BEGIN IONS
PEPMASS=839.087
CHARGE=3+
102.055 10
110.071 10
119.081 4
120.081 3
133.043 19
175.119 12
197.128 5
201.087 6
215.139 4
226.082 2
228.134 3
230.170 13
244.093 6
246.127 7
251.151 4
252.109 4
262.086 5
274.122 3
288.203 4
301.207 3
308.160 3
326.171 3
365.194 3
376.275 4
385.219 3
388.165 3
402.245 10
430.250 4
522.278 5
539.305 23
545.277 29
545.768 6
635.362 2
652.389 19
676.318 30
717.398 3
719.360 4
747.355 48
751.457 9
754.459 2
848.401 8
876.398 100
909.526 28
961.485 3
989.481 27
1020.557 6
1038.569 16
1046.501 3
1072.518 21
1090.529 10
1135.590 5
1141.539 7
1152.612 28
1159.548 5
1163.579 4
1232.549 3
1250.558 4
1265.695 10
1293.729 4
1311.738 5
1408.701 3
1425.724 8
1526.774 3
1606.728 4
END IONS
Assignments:
y1	175.119
y2	288.203
y3	402.245
y4	539.305
y5	652.389
y6	751.457
y8	909.526
y9	1038.569
y10	1152.612
y11	1265.695
y12	1425.724
y13	1526.774
b1	301.207
b2	430.250
b3	545.277
b4	676.318
b5	747.355
b6	876.398
b7	989.481
b8	1090.529
b9	1250.558
b12	1606.728
y3-NH3	385.219
y4-NH3	522.278
y5-NH3	635.362
y9-H2O	1020.557
y10-NH3	1135.590
y12-NH3	1408.701
b8-H2O	1072.518
b9-H2O	1232.549
a5	719.360
a6	848.401
a7	961.485
internal LT-H2O	197.128
internal AE	201.087
internal LT	215.139
internal NE-H2O	226.082
internal LN	228.134
internal NE	244.093
internal C[Carbamidomethyl]L-CO	246.127
internal LH	251.151
internal HN	252.109
internal TC[Carbamidomethyl]	262.086
internal C[Carbamidomethyl]L	274.122
internal LHN	365.194
internal C[Carbamidomethyl]LN	388.165
E immonium	102.055
H immonium	110.071
C(cam) immonium	133.043
intact tag	230.170
Interpretation: [TMT6plex]-AEDMAELTC[Carbamidomethyl]LNEASVLHNLR - 0.99
Mods: a TMT 6/10/11-plex tag on the N-terminus and carbamidomethylation on C9; Molecular formula: C102[13C]4H176N29[15N]O36S2; Calculated mass: 2514.2409 Da; Intensity explained: 92%; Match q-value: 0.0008; Protein match: Myosin-14 (MYH14, Q7Z406); Protein positions: 107-126; Observed mass: 2514.239 Da; Stretches of unproven order: A13-S14

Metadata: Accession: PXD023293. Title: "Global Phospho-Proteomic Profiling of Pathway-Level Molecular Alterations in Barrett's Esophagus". The specimen is from Homo sapiens. Sample conditions: material: esophageal biopsy; multiplexed: Barrett's esophagus, paired adjacent normal and non-Barrett's control biopsies. Proteins were digested with trypsin. Measured on Q Exactive HF-X. Fragment m/z values are singly charged equivalents where a charge could be assigned, and as recorded otherwise.